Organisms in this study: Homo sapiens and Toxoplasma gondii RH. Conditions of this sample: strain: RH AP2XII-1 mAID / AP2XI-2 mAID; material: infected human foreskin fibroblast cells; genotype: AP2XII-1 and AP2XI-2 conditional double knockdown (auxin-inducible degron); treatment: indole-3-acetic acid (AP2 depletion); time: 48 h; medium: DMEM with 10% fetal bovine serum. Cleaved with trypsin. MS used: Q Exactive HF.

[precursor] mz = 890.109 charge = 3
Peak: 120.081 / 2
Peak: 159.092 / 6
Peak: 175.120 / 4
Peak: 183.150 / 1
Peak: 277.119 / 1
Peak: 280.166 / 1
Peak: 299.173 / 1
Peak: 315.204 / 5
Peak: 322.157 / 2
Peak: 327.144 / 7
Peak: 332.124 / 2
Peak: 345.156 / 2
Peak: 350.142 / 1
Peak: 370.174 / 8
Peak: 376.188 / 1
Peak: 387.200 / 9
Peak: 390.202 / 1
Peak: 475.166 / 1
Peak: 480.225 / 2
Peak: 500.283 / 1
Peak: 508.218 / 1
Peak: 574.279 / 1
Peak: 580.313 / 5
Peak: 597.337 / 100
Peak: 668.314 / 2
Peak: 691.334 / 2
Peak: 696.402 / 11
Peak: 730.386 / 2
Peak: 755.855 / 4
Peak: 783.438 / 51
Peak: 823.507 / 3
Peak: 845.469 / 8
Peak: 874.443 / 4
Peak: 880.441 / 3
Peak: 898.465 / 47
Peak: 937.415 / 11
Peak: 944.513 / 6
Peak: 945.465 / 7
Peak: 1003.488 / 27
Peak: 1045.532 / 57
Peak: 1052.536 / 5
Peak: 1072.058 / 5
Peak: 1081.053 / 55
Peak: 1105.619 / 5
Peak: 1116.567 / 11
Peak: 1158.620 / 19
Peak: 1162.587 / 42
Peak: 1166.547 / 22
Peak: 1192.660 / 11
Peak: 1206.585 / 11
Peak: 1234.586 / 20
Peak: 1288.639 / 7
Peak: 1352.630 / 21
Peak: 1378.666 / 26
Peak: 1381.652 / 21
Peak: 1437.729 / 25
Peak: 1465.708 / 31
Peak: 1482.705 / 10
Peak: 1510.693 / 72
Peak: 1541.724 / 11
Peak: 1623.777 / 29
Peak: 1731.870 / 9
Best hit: ASWYGTDRPSLFELFDSVPLPDR
Certainty: 99%
Elemental formula: C123H178N30O37
Backbone bonds with an ion: 16 of 22
Source protein: G1 to S phase transition protein, putative (BN1205_011620, B9QIG0)
Residues: 360-382
Order not fixed by the main ion series: A1-W3, T6-D7, P9-L11, P21-D22
Fragment ions:
175.12 → y1
387.20 → y3
500.28 → y4
597.34 → y5
299.17 → y5(2+)
696.40 → y6
783.44 → y7
898.47 → y8
1045.53 → y9
1158.62 → y10
944.51 → y16(2+)
1052.54 → y18(2+)
1081.05 → y19(2+)
1162.59 → y20(2+)
345.16 → b3
508.22 → b4
937.42 → b8
1234.59 → b11
1381.65 → b12
691.33 → b12(2+)
1510.69 → b13
755.86 → b13(2+)
1623.78 → b14
370.17 → y3-NH3
580.31 → y5-NH3
880.44 → y8-H2O
1072.06 → y19-H2O(2+)
327.14 → b3-H2O
480.23 → a4
1206.59 → a11
1482.71 → a13
277.12 → int FE
376.19 → int LFD
390.20 → int LFE
120.08 → immonium F
159.09 → immonium W